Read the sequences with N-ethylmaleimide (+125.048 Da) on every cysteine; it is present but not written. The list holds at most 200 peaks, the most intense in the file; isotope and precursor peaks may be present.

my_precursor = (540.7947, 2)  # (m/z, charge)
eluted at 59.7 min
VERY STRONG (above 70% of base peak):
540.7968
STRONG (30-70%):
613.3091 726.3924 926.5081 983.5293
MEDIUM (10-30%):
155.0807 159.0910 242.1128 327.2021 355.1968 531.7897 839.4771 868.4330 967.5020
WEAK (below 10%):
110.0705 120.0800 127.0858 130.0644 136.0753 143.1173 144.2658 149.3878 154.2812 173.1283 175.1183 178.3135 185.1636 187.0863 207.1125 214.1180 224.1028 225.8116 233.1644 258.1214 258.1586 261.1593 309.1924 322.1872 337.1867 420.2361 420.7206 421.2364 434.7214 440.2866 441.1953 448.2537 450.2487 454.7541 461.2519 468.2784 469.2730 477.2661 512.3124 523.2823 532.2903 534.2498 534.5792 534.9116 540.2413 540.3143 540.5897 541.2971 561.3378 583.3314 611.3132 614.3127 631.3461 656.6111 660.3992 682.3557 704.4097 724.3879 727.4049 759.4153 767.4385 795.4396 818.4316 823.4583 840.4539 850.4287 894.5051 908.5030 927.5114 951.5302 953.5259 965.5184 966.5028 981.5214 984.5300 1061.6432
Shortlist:
#1 PGSLLYQFR 99%
Elemental formula: C51H77N13O13
Calculated monoisotopic mass: 1079.5764 Da
Error: -1.4 ppm
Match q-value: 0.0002
Measured neutral mass: 1079.575 Da
Order not fixed by the main ion series: none
Matched peaks:
175.1183 y1
322.1872 y2
450.2487 y3
613.3091 y4
726.3924 y5
839.4771 y6
420.2361 y6++
926.5081 y7
983.5293 y8
155.0807 b2
242.1128 b3
355.1968 b4
468.2784 b5
631.3461 b6
908.5030 y7-H2O
454.7541 y7-H2O++
965.5184 y8-H2O
966.5028 y8-NH3
224.1028 b3-H2O
337.1867 b4-H2O
127.0858 a2
214.1180 a3
327.2021 a4
440.2866 a5
531.7897 precursor-H2O++
540.7968 precursor++
120.0800 imm. F
136.0753 imm. Y
532.2903 precursor-H2O++ M+1
541.2971 precursor++ M+1
614.3127 y4 M+1
927.5114 y7 M+1
984.5300 y8 M+1

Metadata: Organisms in this study: Yarrowia lipolytica and Rhodotorula toruloides. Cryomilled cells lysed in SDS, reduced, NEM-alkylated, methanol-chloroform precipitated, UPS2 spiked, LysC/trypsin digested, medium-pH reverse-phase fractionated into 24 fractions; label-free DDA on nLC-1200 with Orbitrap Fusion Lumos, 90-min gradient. Conditions of this sample: strain: IFO0880; material: cells; method: label-free data-dependent acquisition, Orbitrap Fusion Lumos. Cleavage enzyme: trypsin. Dissociation method: HCD.